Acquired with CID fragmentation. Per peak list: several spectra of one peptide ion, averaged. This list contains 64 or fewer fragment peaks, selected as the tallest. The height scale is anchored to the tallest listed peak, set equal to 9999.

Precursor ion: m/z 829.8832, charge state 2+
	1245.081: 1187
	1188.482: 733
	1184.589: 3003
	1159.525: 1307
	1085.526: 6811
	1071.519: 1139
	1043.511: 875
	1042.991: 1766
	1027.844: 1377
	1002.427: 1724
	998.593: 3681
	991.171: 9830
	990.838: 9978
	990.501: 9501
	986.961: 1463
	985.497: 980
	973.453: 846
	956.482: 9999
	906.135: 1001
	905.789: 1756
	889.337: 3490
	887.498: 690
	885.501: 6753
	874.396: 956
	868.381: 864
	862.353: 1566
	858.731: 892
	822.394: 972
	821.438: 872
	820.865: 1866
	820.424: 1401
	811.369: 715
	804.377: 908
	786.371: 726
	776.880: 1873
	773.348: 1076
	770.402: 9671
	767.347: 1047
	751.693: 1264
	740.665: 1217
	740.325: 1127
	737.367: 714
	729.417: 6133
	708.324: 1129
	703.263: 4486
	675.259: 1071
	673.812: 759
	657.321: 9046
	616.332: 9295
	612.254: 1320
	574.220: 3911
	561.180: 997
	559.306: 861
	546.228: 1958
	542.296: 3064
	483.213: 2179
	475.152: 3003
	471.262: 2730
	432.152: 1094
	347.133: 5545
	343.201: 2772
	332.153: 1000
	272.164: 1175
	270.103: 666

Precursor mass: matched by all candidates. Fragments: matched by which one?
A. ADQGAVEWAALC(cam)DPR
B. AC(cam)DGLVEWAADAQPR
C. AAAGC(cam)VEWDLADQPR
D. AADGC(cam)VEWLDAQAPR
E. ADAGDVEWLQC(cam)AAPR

D (AADGC(cam)VEWLDAQAPR). Matched b and y ion counts: 1 for A, 6 for B, 1 for C, 15 for D and 3 for E.

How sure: 0.99
Peak identities: y2 = 272.164 | y3 = 343.201 | y4 = 471.262 | y5 = 542.296 | y6 = 657.321 | y7 = 770.402 | y8 = 956.482 | y9 = 1085.526 | y10 = 1184.589 | b5 = 475.152 | b6 = 574.220 | b7 = 703.263 | b8 = 889.337 | b9 = 1002.427 | b11 = 1188.482 | a6 = 546.228 | a7 = 675.259 | precursor-H2O++ = 820.865 | DGC(cam)V internal = 432.152